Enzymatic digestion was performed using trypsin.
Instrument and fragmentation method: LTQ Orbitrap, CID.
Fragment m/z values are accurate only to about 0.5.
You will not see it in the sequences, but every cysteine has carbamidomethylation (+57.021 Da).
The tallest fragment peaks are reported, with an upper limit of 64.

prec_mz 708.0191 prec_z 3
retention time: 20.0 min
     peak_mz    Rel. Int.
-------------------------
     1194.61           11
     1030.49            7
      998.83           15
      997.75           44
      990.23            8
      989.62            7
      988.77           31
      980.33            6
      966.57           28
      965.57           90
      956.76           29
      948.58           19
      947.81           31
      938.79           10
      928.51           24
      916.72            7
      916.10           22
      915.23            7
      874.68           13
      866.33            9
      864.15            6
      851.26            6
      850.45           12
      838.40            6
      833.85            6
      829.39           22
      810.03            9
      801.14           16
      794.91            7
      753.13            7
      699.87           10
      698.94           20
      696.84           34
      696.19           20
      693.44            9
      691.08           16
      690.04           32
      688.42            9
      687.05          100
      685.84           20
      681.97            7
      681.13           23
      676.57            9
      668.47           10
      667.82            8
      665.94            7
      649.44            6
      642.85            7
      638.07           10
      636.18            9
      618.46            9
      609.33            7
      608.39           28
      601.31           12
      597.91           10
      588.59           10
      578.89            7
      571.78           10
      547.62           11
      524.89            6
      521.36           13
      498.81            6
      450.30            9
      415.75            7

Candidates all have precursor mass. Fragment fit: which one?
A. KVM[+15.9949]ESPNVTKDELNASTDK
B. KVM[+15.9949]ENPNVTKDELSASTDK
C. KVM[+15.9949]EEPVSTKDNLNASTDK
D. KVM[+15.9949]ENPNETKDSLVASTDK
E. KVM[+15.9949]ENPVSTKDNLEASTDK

B
Matched b and y ions per candidate: 9 for A, 19 for B, 11 for C, 11 for D and 10 for E.

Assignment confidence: 99%
Fragment assignments:
965.57 → y9
997.75 → y18(2+)
947.81 → y17(2+)
988.77 → b18(2+)
608.39 → y6
966.57 → y9 M+1
928.51 → b8
829.39 → b7
874.68 → y16(2+)
521.36 → y5
850.45 → y8
601.31 → b5-NH3
1194.61 → y11
547.62 → y10(2+)
597.91 → y11(2+)
618.46 → b5
450.30 → y4
810.03 → y15(2+)
753.13 → y14(2+)
609.33 → y6 M+1
851.26 → y8 M+1